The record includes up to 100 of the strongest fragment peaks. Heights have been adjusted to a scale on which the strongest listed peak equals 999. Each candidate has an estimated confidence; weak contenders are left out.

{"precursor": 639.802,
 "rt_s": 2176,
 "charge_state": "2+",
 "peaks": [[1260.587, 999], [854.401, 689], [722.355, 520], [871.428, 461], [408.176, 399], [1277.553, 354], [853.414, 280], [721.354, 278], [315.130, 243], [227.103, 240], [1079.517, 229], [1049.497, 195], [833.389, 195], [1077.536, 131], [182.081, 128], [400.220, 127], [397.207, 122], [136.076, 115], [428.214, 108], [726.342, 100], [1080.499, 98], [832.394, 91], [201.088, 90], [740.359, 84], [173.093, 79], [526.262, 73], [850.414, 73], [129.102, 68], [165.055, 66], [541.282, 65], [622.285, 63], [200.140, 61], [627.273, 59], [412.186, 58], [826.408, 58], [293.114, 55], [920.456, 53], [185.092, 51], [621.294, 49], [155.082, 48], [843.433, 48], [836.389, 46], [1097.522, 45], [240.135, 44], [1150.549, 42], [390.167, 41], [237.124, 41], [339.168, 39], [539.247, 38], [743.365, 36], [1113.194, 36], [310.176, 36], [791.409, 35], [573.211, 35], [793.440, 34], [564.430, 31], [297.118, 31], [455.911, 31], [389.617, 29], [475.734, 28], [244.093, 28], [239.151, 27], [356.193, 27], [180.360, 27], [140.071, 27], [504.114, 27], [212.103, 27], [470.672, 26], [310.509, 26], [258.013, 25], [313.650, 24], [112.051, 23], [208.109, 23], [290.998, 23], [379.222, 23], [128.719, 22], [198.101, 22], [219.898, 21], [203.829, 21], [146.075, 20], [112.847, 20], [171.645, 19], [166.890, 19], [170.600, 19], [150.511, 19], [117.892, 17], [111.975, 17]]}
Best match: QTEERVQPEY (confident, 99%)
Theoretical neutral mass: 1277.5888 Da | Matched intensity: 37% | Bond coverage: 7 of 9 | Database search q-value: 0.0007 | Order not fixed by the main ion series: R5-V6, P8-E9
Peaks accounted for: {"y(1)": 182.081, "y(3)": 408.176, "y(6)": 791.409, "y(7)": 920.456, "y(8)": 1049.497, "y(9)": 1150.549, "b(6)": 743.365, "b(7)": 871.428, "b(9)": 1097.522, "y(2)-H2O": 293.114, "y(3)-H2O": 390.167, "b(2)-H2O": 212.103, "b(5)-NH3": 627.273, "b(5)-H2O²⁺": 313.650, "b(6)-NH3": 726.342, "b(7)-H2O": 853.414, "b(7)-NH3": 854.401, "b(8)-H2O²⁺": 475.734, "b(9)-H2O": 1079.517, "b(9)-NH3": 1080.499, "a(7)": 843.433, "imm(Y)": 136.076}

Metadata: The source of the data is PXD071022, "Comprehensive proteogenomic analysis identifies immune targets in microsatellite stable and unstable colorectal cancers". Biological source: Homo sapiens. No digest: the peptides were measured without adding a protease. Source instrument: Orbitrap Ascend.